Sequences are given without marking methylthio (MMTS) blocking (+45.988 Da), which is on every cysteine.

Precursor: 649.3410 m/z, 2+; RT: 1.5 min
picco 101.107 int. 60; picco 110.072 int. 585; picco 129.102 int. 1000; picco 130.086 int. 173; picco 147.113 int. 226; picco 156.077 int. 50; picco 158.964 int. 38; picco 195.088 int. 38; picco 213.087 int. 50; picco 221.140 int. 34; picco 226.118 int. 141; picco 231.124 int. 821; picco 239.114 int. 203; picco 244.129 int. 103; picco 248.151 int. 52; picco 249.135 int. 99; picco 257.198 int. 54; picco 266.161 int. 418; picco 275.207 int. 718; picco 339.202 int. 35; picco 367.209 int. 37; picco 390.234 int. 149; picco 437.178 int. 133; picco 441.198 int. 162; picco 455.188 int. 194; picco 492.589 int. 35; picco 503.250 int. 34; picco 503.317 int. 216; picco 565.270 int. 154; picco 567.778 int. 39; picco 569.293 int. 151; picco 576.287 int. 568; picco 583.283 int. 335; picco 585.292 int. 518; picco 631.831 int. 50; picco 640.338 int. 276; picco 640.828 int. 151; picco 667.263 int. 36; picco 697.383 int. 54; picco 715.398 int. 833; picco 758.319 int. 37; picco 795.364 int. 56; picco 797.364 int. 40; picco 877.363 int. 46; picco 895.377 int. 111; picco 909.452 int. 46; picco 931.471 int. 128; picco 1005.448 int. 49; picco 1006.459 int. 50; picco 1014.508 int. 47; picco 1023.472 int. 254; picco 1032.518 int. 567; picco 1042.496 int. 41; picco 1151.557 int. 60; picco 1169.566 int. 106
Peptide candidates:
1. KHTTDPDIDKK [99%]
Chemical formula: C55H92N16O20 | Calculated mass: 1296.6674 Da | Error: +0.1 ppm | Bonds covered: 8 of 10 | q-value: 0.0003 | Neutral mass: 1296.667 Da | Stretches of unproven order: T4-D5, P6-D7
Fragment assignments: 101.107 is a1, 110.072 is immonium H, 129.102 is y1-H2O, 130.086 is y1-NH3, 147.113 is y1, 213.087 is int DP, 239.114 is int HT, 244.129 is int DK, 248.151 is b2-H2O, 249.135 is b2-NH3, 257.198 is y2-H2O, 266.161 is b2, 275.207 is y2, 367.209 is b3, 390.234 is y3, 441.198 is int DPDI, 455.188 is int HTTD, 503.317 is y4, 565.270 is b5-H2O, 567.778 is b10-NH3^2+, 569.293 is int PDIDK, 576.287 is b10^2+, 583.283 is b5, 585.292 is y10^2+, 640.338 is p-H2O^2+, 640.828 is p-NH3^2+, 697.383 is y6-H2O, 715.398 is y6, 795.364 is b7, 931.471 is y8, 1014.508 is y9-H2O, 1023.472 is b9, 1032.518 is y9, 1151.557 is b10

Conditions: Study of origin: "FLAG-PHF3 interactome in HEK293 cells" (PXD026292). Sample source (organism): Homo sapiens. Recorded for this sample: strain: HEK293T; material: cells (anti-FLAG immunoprecipitate); treatment: empty vector control; time: 48 h after transfection; extract: glycine eluate, trypsin digest. Digestion of the proteins employed trypsin. Fragmentation was carried out by HCD, with Q Exactive as the instrument.